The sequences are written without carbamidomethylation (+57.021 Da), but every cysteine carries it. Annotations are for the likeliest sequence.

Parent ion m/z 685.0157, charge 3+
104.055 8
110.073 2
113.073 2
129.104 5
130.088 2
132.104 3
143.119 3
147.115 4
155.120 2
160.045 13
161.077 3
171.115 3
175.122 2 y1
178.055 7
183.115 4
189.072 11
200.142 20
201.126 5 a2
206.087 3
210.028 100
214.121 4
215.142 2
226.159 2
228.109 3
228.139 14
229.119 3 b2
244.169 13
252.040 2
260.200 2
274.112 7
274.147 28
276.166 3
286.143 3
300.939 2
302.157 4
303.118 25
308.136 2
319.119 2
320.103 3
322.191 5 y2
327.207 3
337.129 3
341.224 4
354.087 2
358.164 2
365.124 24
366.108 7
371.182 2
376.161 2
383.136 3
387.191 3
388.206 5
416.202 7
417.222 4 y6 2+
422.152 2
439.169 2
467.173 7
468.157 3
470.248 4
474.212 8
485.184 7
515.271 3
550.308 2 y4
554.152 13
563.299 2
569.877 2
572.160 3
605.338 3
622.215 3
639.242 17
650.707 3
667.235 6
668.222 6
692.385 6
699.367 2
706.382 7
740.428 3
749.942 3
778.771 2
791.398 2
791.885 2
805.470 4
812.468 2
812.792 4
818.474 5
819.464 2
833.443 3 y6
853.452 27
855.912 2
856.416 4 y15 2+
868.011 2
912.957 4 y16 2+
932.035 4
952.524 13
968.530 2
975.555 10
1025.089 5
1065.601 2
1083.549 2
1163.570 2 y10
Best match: EVIDAYAKN[Deamidated]GGTPWLDFR - 0.55; alternatively anything else - 0.45
Measured neutral mass: 2052.025 Da

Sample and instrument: The sample: material: bacterial cells; medium: meat simulation medium; time: exponential growth phase. Digestion enzyme: trypsin. Fragmentation by HCD; spectra measured on Q Exactive HF-X.